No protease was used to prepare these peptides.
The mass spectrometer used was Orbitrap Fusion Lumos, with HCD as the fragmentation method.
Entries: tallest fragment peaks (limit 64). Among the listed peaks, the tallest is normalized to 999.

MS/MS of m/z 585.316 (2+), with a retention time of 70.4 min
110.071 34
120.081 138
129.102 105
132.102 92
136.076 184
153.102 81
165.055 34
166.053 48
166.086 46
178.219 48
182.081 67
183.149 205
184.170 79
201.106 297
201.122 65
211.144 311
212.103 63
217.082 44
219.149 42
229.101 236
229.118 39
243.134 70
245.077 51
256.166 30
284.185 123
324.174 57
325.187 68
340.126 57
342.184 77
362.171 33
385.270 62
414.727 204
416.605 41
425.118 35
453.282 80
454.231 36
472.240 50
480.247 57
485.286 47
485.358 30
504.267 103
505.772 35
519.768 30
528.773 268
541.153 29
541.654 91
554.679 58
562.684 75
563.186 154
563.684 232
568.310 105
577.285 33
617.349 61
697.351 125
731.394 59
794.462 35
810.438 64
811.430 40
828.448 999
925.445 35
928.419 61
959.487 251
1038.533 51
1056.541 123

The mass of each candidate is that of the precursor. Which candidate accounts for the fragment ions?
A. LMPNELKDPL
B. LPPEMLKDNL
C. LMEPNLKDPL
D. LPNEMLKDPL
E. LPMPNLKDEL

Candidate E, LPMPNLKDEL. b and y ions that find a matching peak: 8 for A, 8 for B, 5 for C, 10 for D and 15 for E.

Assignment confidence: near certain, 99%
Matched peaks:
  828.448 y7
  211.144 b2
  201.106 internal PM-28
  528.773 y9^2
  959.487 y8
  229.101 internal PM
  183.149 a2
  414.727 y7^2
  697.351 internal PNLKDE
  1056.541 y9
  568.310 internal PNLKD
  504.267 y4
  132.102 y1
  453.282 internal PNLK
  342.184 b3
  243.134 y2-18
  325.187 internal PNL
  810.438 y7-18
  212.103 internal PN
  617.349 y5
  731.394 y6
  324.174 b3-18
  480.247 y8^2
  245.077 internal DE
  1038.533 b9
  217.082 internal DE-28
  794.462 b7
  519.768 b9^2